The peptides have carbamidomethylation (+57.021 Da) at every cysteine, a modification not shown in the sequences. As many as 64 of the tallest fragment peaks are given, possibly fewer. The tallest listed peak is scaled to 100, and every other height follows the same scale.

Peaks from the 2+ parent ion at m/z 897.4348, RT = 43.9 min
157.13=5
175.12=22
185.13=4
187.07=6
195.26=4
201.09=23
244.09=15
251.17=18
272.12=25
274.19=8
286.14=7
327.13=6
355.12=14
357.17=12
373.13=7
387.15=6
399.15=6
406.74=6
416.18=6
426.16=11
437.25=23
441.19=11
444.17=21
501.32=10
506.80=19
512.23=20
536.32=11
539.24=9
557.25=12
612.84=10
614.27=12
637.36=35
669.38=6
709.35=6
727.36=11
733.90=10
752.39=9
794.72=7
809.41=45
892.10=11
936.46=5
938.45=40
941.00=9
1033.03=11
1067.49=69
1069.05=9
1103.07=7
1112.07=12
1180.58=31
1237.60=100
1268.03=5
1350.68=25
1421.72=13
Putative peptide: GDAEALGLEEGDTVYVR - 99%
PTMs: none
Molecular formula: C76H120N20O30
Error: +4.0 ppm
Explained intensity: 74%
Bonds covered: 14 of 16
Protein match: Sulfate ABC transporter, ATP-binding protein (cysA, A0R0W4)
Location: 316-332
Order not shown by the fragments: G1-A3
Ion assignments:
mz,ion
1237.60,y11
1067.49,y9
809.41,y7
938.45,y8
637.36,y5
1180.58,y10
272.12,int(AEA)
1350.68,y12
201.09,int(AE)
437.25,y3
175.12,y1
444.17,b5
244.09,b3
355.12,b4-H2O
1421.72,y13
614.27,b7
557.25,b6
536.32,y4
727.36,b8
426.16,b5-H2O
752.39,y6
539.24,b6-H2O
274.19,y2
373.13,b4
416.18,a5
709.35,b8-H2O
187.07,int(DA)
387.15,int(DAEA)
157.13,int(AL-CO)
185.13,int(AL)

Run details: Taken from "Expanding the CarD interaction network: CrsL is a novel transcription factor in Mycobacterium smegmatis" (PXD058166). Sample from Mycolicibacterium smegmatis. Proteolytic enzyme: trypsin. Tandem mass spectra were obtained on Orbitrap Fusion Lumos by means of HCD fragmentation.